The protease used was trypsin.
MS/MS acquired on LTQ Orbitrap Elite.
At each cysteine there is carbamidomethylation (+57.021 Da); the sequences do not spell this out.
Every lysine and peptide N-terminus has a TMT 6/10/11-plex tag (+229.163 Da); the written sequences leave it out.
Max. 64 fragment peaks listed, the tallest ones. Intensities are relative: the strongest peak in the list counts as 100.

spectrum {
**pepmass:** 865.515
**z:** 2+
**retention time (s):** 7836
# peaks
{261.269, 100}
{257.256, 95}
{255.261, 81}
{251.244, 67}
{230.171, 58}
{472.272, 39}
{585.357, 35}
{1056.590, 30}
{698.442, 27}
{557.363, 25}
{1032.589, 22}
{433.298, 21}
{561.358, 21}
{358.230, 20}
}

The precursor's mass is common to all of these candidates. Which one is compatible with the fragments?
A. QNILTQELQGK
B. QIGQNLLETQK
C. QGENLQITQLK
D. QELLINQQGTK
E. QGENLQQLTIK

The answer is QNILTQELQGK, option A.

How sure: very high
Interpreted peaks:
230.171  tag ion
472.272  b_2
585.357  b_3
1056.590  b_7
698.442  b_4
557.363  a_3
1032.589  y_7
433.298  y_2
561.358  y_3
358.230  b_1